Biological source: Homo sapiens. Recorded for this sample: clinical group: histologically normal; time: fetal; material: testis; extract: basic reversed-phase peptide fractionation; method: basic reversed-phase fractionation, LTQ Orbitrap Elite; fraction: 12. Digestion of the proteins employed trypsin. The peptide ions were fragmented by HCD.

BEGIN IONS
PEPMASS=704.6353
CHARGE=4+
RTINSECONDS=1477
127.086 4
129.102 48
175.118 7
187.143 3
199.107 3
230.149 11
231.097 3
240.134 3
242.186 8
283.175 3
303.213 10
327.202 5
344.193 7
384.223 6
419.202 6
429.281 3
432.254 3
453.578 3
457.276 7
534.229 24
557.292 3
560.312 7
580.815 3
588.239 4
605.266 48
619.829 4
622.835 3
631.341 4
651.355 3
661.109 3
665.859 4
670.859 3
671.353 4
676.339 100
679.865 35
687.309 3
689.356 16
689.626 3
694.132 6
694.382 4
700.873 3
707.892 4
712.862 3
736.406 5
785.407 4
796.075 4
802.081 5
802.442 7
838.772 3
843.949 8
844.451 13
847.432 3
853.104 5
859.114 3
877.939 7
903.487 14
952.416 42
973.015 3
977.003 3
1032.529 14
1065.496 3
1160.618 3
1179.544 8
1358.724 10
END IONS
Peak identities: 175.12 [y1] | 303.21 [y2] | 432.25 [y3] | 560.31 [y4] | 689.36 [y5] | 802.44 [y6] | 903.49 [y7] | 1032.53 [y8] | 1160.62 [y9] | 580.82 [y9^2] | 631.34 [y10^2] | 1358.72 [y11] | 679.87 [y11^2] | 453.58 [y11^3] | 736.41 [y12^2] | 843.95 [y14^2] | 844.45 [y21^3] | 671.35 [y5-18] | 785.41 [y6-17] | 670.86 [y11-18^2] | 129.10 [a1] | 327.20 [PTK internal] | 344.19 [KNT internal] | 457.28 [KNTL internal] | 557.29 [PTKET internal]
Likeliest peptide: (+43.01)-LKKTETQEKNTLPTKETIEQEKR
Est. probability: 0.98
Elemental formula: C119H207N35O43
Calculated monoisotopic mass: 2814.5087 Da
Explained intensity: 41%
Cleavages seen: 14 of 22
Taxon: Homo sapiens
Neutral mass: 2814.512 Da
Stretches of unproven order: L1-K2, K3-K9, N10-T11